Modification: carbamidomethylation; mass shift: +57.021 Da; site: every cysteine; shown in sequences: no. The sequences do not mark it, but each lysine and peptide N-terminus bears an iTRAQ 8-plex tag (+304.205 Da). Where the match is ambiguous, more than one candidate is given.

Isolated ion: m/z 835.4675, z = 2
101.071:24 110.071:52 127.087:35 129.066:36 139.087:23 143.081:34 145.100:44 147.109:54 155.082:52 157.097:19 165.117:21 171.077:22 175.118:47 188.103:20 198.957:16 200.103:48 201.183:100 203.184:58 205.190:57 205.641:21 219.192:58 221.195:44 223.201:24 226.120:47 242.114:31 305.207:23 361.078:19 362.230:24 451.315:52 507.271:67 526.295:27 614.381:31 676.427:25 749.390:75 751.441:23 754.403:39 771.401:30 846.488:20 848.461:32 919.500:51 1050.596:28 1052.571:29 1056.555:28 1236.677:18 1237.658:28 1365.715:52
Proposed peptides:
1. SDLEVAHYK [near certain]
Formula: C61[13C]14H120N18[15N]2O22; Share of listed intensity explained: 26%; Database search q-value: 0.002; Residues whose order the peaks leave open: S1-D2
Interpreted peaks: {"y1": 451.315, "y2": 614.381, "y3": 751.441, "y6": 1050.596, "b2": 507.271, "b4": 749.390, "b5": 848.461, "b6": 919.500, "b7": 1056.555, "immonium H": 110.071}

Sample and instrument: The sample derives from Capra hircus. Digest: trypsin. Measured on Q Exactive HF.